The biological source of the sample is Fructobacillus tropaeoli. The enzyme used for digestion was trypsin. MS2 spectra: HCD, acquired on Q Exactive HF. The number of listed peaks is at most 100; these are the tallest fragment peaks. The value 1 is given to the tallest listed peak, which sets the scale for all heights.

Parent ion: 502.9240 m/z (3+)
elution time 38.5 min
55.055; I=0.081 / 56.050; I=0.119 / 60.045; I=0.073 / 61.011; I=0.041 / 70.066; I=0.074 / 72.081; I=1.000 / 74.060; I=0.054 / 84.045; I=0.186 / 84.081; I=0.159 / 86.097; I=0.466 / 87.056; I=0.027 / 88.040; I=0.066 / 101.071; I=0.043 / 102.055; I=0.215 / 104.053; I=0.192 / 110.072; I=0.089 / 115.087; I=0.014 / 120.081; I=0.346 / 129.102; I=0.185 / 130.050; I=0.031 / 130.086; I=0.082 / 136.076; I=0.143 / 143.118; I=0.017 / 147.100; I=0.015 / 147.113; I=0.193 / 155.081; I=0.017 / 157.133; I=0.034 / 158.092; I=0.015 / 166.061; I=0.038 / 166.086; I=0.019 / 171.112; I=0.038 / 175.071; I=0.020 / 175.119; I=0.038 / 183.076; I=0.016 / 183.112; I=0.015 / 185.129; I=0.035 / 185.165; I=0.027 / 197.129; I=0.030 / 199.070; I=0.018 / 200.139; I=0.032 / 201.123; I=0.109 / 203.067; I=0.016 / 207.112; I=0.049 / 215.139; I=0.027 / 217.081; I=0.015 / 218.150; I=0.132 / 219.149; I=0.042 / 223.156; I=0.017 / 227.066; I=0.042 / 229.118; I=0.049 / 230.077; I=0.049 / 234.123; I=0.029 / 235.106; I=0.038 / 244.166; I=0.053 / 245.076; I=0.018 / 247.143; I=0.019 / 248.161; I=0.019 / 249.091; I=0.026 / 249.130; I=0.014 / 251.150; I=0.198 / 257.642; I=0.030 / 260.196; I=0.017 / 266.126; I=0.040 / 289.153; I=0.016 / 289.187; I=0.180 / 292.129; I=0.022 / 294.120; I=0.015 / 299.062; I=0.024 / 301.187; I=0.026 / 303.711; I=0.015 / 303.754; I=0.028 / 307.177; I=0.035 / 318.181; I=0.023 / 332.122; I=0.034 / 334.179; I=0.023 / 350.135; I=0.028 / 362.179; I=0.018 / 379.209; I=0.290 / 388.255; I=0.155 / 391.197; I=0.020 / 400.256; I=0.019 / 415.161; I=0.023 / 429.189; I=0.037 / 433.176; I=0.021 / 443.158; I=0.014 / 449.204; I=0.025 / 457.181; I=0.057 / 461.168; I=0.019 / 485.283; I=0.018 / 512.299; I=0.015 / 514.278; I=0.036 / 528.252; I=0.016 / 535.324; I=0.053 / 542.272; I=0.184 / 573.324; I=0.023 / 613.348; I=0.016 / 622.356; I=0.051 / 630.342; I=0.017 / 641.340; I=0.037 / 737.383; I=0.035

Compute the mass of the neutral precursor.
Subtract 1.00728 from the m/z and multiply the result by 3: 1505.750 Da.

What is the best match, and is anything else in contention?
IHQYVEDSFVAAK (99%)

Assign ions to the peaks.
{"imm(V)": 72.081, "imm(L/I)": 86.097, "imm(F)": 120.081, "b3": 379.209, "imm(E)": 102.055, "b2": 251.150, "y1": 147.113, "imm(E-18)": 84.045, "y1-18": 129.102, "b4": 542.272, "y3": 289.187, "imm(K-17)": 84.081, "y4": 388.255, "imm(Y)": 136.076, "y2": 218.150, "y2-17": 201.123, "imm(H)": 110.072, "y1-17": 130.086, "imm(S)": 60.045, "imm(D)": 88.040, "y1(2+)": 74.060, "y5": 535.324, "y6": 622.356, "int(VE)": 229.118, "int(SF-28)": 207.112, "imm(Q)": 101.071, "int(ED-18)": 227.066, "int(FV-28)": 219.149, "int(HQ)": 266.126, "int(VA)": 171.112, "int(SF)": 235.106, "b5": 641.340, "int(HQY)": 429.189, "a4": 514.278, "y7": 737.383, "int(DSF-18)": 332.122, "y2-18": 200.139, "int(DSF)": 350.135, "int(DSFV)": 449.204, "int(SFV)": 334.179, "int(FVA)": 318.181, "int(QY)": 292.129, "int(DS-28)": 175.071, "int(QYV)": 391.197, "int(FV)": 247.143, "int(ED)": 245.076, "b3-17": 362.179, "int(VA-28)": 143.118, "a2": 223.156, "int(DS)": 203.067, "a5": 613.348, "int(ED-28)": 217.081}

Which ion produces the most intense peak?
m/z 72.081, ion imm(V), the immonium ion of valine.